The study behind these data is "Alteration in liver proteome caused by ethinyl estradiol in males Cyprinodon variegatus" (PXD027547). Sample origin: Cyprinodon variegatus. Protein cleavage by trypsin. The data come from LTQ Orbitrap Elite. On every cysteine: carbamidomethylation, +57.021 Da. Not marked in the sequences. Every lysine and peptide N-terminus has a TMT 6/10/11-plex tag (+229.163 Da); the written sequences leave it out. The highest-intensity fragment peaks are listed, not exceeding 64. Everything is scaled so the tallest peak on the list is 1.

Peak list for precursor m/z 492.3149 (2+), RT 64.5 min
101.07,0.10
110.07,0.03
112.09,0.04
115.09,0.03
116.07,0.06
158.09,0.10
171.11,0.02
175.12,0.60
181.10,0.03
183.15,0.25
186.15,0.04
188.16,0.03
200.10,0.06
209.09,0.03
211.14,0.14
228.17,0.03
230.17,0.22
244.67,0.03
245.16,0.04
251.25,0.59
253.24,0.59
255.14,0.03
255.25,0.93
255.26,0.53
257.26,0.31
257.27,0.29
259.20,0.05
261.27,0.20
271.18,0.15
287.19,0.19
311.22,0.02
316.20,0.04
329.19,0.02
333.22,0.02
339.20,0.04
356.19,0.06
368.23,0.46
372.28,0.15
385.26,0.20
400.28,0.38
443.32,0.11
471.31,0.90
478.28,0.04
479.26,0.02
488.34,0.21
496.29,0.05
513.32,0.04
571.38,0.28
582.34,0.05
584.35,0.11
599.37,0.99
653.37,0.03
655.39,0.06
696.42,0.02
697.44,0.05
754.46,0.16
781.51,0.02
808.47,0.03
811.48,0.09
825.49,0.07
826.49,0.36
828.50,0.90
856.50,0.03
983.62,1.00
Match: GLAQPIR (0.98)
Precursor mass error: +2.6 ppm; Intensity explained: 49%; Cleavages seen: 6 of 6; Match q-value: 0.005; Observed mass: 982.615 Da; Order taken from the database: none
Peaks accounted for: 175.12 [y1], 385.26 [y3], 513.32 [y4], 584.35 [y5], 697.44 [y6], 287.19 [b1], 400.28 [b2], 471.31 [b3], 599.37 [b4], 696.42 [b5], 158.09 [y1-NH3], 271.18 [y2-NH3], 368.23 [y3-NH3], 496.29 [y4-NH3], 582.34 [b4-NH3], 259.20 [a1], 372.28 [a2], 443.32 [a3], 571.38 [a4], 983.62 [parent], 339.20 [QPI internal], 101.07 [imm Q], 112.09 [imm R-NH3], 230.17 [intact tag]